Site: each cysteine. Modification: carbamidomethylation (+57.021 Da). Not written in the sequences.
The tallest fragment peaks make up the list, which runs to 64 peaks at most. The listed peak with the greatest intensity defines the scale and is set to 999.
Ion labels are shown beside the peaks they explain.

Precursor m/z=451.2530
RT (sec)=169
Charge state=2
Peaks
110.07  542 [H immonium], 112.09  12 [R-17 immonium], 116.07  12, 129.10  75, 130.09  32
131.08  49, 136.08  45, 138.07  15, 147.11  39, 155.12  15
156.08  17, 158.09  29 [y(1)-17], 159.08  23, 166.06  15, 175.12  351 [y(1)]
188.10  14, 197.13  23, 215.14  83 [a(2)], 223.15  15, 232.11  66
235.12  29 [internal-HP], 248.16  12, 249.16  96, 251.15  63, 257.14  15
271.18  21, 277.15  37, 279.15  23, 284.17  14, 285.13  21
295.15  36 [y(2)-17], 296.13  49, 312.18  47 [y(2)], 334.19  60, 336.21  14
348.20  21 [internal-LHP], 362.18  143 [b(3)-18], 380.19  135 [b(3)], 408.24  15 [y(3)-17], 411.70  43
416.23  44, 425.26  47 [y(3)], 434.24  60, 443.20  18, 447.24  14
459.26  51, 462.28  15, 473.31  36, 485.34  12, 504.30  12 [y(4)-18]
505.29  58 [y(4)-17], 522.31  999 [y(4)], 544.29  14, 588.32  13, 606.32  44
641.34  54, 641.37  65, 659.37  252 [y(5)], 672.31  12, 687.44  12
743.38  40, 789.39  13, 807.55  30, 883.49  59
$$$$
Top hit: ELHPLHR
Posterior probability: 99%
Other possibilities: none close
Molecular formula: C40H64N14O10; Calculated mass: 900.4930 Da; Observed mass: 900.491 Da; Order taken from the database: E1-L2

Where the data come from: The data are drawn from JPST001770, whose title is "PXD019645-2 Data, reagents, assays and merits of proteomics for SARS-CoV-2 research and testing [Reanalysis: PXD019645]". Proteolytic enzyme: trypsin. For these measurements the instrument was Orbitrap Fusion Lumos.